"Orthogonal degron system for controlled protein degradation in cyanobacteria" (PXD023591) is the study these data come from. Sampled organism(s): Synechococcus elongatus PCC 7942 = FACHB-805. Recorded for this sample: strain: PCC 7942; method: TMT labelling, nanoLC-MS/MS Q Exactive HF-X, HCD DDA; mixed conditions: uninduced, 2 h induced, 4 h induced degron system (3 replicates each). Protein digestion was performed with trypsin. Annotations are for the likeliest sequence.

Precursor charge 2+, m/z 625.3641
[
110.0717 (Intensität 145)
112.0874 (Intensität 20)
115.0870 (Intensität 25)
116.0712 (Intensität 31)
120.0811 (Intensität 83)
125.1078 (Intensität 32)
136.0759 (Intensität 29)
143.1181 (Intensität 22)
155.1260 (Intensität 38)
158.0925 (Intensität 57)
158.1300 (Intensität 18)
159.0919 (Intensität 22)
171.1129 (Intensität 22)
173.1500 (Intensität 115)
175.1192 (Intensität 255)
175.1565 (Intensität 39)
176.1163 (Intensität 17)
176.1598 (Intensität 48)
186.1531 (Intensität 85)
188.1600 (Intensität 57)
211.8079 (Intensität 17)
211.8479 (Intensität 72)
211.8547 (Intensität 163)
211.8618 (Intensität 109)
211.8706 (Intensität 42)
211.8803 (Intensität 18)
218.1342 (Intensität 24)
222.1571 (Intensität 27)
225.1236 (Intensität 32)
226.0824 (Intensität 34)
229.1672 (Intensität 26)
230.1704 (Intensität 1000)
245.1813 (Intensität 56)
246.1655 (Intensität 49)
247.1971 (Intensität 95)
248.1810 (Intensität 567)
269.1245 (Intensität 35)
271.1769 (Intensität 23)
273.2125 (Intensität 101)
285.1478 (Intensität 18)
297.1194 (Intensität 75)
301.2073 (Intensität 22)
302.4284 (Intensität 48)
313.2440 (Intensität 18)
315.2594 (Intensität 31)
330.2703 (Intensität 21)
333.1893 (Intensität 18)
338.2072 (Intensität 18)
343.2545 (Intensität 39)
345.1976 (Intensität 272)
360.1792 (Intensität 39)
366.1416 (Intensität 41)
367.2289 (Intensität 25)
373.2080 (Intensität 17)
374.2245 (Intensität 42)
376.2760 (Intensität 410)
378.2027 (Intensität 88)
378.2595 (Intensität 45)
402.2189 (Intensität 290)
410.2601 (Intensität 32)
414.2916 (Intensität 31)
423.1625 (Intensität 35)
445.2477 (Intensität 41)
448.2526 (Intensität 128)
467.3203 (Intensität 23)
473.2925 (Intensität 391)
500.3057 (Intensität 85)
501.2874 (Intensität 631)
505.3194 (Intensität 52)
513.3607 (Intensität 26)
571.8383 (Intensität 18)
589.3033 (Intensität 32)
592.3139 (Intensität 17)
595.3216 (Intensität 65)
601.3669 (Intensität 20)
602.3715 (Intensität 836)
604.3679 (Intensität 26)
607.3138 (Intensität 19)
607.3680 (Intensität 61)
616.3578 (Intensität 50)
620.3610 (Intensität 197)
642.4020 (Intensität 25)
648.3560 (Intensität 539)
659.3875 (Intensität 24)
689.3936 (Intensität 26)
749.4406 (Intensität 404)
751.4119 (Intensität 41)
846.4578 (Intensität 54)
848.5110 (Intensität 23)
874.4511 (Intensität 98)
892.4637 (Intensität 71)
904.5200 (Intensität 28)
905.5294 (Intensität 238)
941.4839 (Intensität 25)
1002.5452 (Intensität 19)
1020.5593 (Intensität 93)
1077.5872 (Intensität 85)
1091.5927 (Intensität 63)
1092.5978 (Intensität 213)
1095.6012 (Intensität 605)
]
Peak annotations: 376.2760 is y1; 505.3194 is y2; 602.3715 is y3; 749.4406 is y4; 848.5110 is y5; 905.5294 is y6; 345.1976 is b1; 402.2189 is b2; 501.2874 is b3; 648.3560 is b4; 874.4511 is b6; 374.2245 is a2; 473.2925 is a3; 620.3610 is a4; 846.4578 is a6; 616.3578 is parent-H2O++; 120.0811 is immonium F; 230.1704 is cleaved tag
Sequence: (tmt)-DGVFPEK(tmt) [confident]
Modifications: a TMT 6/10/11-plex tag on the N-terminus and a TMT 6/10/11-plex tag on K7 | Chemical formula: C52[13C]8H94N10[15N]2O16 | Mass error: +1.3 ppm | Share of listed intensity explained: 52% | Cleavages seen: 6 of 6